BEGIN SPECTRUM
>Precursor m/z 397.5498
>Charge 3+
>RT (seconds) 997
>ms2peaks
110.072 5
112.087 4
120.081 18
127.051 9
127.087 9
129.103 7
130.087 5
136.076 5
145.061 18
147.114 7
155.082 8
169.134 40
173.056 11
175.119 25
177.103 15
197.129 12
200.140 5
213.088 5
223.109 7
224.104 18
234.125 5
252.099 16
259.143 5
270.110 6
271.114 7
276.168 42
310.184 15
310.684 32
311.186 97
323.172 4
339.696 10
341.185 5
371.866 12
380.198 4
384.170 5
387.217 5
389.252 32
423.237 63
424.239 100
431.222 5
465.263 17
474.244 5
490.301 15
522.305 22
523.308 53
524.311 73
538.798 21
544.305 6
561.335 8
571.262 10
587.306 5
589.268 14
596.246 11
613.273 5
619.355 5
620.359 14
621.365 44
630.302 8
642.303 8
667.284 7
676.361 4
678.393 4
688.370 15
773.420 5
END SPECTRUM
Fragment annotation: 175.119 y1; 276.168 y2; 389.252 y3; 490.301 y4; 561.335 y5; 676.361 y6; 773.420 y7; 387.217 y7++; 465.263 y8++; 538.798 y9++; 630.302 b5; 259.143 y2-NH3; 544.305 y5-NH3; 613.273 b5-NH3; 234.125 a2; 112.087 imm(R-NH3); 120.081 imm(F)
Peptide call: NFRPDATLTR
Match confidence: very high
Modifications: none
Calculated monoisotopic mass: 1189.6204 Da
Explained intensity: 21%
Cleavages seen: 9 of 9
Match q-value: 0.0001
Order taken from the database: none
Probably mixed in: DGPVFTR, 2+, precursor 396.21. Ions: 173.056 b2; 270.110 b3; 423.237 y3; 522.305 y4; 619.355 y5

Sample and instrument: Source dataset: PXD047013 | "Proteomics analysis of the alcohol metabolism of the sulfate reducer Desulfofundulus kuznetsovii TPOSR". The sample was prepared from Desulfofundulus sp. TPOSR. Sample conditions: strain: TPOSR (DSM 110707); genome: GCF_011393055.1; material: cells; treatment: lactate (20 mM) as electron donor; time: mid-exponential phase. Digestion of the proteins employed trypsin. Acquisition details: instrument Orbitrap Exploris 480, fragmentation HCD.